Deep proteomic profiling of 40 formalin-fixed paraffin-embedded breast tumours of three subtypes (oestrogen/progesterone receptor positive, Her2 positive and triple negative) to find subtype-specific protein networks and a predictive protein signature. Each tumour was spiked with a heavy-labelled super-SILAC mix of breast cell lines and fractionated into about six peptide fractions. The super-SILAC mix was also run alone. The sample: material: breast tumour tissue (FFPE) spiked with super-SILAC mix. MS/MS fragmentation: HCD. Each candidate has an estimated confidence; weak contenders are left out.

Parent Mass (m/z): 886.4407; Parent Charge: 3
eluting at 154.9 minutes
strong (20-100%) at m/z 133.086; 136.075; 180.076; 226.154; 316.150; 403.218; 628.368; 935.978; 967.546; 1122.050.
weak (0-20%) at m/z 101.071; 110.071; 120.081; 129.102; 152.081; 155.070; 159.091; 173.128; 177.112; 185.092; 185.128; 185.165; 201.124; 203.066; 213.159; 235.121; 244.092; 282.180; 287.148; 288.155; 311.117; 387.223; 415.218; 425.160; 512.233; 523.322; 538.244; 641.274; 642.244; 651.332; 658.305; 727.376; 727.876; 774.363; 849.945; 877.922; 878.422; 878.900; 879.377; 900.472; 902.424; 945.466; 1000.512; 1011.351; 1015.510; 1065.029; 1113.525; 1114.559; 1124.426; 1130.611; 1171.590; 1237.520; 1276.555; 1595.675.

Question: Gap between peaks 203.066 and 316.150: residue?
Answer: The gap comes to 113.084. The residue that fits is leucine or isoleucine (L/I), residue mass 113.084.

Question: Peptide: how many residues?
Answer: The peptide is 24 residues long.

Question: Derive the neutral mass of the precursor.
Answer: 2656.300 Da, obtained as 3 × (m/z − 1.00728).

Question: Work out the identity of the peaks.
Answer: y4 = 403.22 | y6 = 628.37 | y9 = 967.55 | y10 = 1130.61 | y15++ = 849.95 | y16++ = 900.47 | y17++ = 935.98 | y18++ = 1000.51 | y19++ = 1065.03 | y20++ = 1122.05 | y21++ = 1171.59 | b2 = 203.07 | b3 = 316.15 | b4 = 415.22 | b6 = 658.31 | y2-H2O = 201.12 | y20-NH3++ = 1113.53 | b5-NH3 = 512.23 | b6-NH3 = 641.27 | a3 = 288.16 | a4 = 387.22 | int. PS = 185.09 | int. LV-CO = 185.17 | int. LV = 213.16 | int. PK = 226.15 | int. NE = 244.09 | int. PKPSI = 523.32 | immonium Q = 101.07 | immonium H = 110.07 | immonium F = 120.08 | immonium Y = 136.08

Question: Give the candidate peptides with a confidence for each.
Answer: SDLVNEEATGQFHVYPELPKPSIS
How sure: confident, 99%
Other contenders: -

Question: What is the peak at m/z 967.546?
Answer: m/z 967.546 is due to y9, that is, the last 9 residues (PELPKPSIS), charge 1+.

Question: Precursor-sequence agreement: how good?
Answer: The error is -0.7 ppm relative to the theoretical m/z of 886.4413.